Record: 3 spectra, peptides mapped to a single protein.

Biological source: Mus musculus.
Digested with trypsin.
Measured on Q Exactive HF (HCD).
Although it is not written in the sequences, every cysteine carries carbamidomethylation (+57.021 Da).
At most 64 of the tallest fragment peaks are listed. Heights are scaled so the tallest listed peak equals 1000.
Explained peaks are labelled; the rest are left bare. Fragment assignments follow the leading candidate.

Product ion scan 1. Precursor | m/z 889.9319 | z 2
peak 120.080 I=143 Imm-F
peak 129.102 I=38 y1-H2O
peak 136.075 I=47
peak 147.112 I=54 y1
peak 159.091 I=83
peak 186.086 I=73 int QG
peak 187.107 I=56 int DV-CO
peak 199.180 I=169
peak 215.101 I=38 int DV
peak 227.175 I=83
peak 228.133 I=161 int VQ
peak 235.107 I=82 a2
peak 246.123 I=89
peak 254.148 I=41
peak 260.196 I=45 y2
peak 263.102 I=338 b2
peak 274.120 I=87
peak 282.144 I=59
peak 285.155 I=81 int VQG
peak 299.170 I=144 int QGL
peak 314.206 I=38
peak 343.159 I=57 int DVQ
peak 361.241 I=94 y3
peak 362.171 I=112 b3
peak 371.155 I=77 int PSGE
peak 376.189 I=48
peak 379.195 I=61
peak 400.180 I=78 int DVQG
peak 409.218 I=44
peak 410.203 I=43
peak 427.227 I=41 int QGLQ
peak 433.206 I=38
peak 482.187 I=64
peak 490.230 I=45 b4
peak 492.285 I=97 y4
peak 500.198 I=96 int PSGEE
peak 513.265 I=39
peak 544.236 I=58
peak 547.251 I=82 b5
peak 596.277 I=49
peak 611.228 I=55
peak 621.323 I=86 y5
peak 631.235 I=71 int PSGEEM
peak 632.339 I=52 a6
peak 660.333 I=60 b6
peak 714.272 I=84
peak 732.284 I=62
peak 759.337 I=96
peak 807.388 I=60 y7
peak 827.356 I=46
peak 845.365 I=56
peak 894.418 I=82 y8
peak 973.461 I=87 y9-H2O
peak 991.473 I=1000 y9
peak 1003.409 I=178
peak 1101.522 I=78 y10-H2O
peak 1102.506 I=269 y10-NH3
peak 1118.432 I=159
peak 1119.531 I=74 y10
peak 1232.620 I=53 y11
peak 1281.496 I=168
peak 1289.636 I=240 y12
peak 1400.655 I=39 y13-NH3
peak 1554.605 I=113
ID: FDVQGLQPSGEEMTLK
Reliability: 0.99

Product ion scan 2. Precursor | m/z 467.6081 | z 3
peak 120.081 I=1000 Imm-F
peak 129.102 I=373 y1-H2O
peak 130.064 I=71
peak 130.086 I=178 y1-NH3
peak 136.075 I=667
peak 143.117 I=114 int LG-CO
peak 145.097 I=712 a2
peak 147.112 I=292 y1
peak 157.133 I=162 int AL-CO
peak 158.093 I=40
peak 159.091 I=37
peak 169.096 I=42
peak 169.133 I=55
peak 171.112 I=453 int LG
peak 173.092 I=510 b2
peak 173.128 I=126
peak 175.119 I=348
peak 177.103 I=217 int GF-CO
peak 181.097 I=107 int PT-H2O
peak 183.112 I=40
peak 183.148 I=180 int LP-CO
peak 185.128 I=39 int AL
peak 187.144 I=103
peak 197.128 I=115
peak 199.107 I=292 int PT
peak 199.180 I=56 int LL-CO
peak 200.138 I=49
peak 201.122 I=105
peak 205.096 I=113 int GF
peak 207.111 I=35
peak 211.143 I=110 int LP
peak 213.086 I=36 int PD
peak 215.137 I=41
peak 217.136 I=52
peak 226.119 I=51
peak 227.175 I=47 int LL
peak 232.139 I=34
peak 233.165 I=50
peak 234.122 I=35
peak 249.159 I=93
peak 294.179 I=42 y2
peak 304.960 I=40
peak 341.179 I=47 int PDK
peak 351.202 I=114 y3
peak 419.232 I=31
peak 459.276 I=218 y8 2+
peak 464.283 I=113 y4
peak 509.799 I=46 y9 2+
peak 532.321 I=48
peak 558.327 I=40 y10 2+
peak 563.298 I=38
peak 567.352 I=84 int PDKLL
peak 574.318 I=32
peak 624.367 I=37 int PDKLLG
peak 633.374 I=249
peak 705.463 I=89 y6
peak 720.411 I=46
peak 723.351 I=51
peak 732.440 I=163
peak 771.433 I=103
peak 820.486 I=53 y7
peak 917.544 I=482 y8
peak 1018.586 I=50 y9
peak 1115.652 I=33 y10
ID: TALPTPDKLLGFK
Reliability: 0.99

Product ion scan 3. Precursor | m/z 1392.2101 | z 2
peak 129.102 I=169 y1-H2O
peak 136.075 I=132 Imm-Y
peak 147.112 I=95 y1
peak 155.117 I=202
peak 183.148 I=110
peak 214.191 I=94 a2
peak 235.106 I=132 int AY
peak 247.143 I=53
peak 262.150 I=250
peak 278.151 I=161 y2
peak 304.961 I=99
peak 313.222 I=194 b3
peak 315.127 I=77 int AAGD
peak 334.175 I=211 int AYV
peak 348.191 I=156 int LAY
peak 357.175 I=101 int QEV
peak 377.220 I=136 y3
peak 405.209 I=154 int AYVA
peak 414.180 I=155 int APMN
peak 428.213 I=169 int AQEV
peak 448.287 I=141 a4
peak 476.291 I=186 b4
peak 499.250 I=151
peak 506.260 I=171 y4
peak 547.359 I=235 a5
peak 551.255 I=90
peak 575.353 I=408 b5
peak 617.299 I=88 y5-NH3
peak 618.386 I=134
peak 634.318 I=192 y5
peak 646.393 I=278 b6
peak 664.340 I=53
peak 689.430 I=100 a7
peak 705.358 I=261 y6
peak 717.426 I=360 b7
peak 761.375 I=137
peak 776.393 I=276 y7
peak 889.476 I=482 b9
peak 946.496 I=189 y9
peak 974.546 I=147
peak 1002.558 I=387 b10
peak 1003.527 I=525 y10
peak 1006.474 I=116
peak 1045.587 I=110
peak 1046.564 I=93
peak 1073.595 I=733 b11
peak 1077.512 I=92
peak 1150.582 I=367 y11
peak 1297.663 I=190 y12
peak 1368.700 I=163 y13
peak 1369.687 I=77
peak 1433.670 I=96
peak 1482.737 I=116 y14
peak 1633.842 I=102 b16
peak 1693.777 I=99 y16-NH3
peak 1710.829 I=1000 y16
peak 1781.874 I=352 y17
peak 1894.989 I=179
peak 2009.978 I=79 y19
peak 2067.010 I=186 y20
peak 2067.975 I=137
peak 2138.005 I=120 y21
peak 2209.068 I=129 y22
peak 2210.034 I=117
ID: KLAYVAAGDLAPMNAFFGGLAAQEVMK
Reliability: 0.99

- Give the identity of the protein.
  Ubiquitin-like modifier-activating enzyme 1 Y (Uba1y, P31254).

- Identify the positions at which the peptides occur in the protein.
  KLAYVAAGDLAPMNAFFGGLAAQEVMK (384-410), TALPTPDKLLGFK (831-843), FDVQGLQPSGEEMTLK (958-973).

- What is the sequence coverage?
  Coverage = 56/1058 residues = 5%.